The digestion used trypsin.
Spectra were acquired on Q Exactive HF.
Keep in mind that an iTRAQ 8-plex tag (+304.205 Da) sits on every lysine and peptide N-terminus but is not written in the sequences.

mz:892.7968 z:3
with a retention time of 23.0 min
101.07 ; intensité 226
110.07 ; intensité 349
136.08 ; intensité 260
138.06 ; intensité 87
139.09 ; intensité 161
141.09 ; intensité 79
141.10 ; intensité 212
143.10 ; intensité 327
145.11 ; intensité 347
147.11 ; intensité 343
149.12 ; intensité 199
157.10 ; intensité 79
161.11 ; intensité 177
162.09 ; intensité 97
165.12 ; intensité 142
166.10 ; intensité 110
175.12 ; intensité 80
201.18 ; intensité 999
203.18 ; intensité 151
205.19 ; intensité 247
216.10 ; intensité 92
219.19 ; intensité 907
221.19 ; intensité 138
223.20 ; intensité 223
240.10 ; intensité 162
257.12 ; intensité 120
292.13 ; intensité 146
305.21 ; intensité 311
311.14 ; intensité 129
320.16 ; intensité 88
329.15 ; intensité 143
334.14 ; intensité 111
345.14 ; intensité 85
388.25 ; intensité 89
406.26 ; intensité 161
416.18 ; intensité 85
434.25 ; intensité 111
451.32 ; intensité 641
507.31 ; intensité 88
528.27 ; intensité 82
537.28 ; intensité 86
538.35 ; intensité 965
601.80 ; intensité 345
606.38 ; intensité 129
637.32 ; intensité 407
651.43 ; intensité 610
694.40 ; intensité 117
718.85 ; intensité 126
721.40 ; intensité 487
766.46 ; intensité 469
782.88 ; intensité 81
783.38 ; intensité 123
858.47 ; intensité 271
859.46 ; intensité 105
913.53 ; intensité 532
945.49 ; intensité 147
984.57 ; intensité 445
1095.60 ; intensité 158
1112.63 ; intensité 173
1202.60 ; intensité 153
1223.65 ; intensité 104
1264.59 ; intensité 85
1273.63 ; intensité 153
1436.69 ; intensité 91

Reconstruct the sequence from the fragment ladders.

The neutral mass of the precursor (m/z 892.7968, 3+) is 2675.369 Da.

Start at 19.018 (water plus a proton) and follow the y series from the C-terminus:
y1 451.32: +432.30 = K(+304.21)
y2 538.35: +87.03 = S
y3 651.43: +113.08 = L/I
y4 766.46: +115.03 = D
y5 913.53: +147.07 = F
y6 984.57: +71.04 = A
y7 1112.63: +128.06 = Q
Remaining mass between the last y ion and MH+: 1563.75 = a gap (residues unknown)

b ladder (N-terminus first), start = proton (1.007):
b1 406.26: +405.25 = T with the terminal +304.21
b2 507.31: +101.05 = T
b3 606.38: +99.07 = V
b4 721.40: +115.02 = D
b5 858.47: +137.07 = H
b6 945.49: +87.02 = S
b8 1202.60: +257.11 = perhaps A + W, or E + Q (order unknown)
b9 1273.63: +71.03 = A
b10 1436.69: +163.06 = Y

Across the two ladders, b 1436.69 to the complement of y 1112.63: 128.06 = Q

Partial sequence: TTVDHS[257.11 Da]AYQQAFDLSK. Leu and Ile weigh the same, so both are written L.

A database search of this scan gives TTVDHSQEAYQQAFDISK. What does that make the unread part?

QE accounts for the 257.11 gap (calc. 257.101).
The whole peptide comes to 2675.365 Da, against 2675.369 measured.

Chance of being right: 99%
Annotated peaks:
Imm-Q 101.07
Imm-H 110.07
Imm-Y 136.08
internal SQ 216.10
internal QQ 257.12
internal YQ 292.13
tag ion 305.21
internal QEA-18 311.14
internal QEA 329.15
internal AFD 334.14
internal SQE 345.14
b_1 406.26
internal SQEA 416.18
y_1 451.32
b_2 507.31
b_7-18^2 528.27
b_7^2 537.28
y_2 538.35
b_8^2 601.80
b_3 606.38
b_9^2 637.32
y_3 651.43
b_10^2 718.85
b_4 721.40
y_4 766.46
b_11^2 782.88
b_11^2 M+1 783.38
b_5 858.47
y_5 913.53
b_6 945.49
y_6 984.57
y_7-17 1095.60
y_7 1112.63
b_8 1202.60
y_8-17 1223.65
b_9 1273.63
b_10 1436.69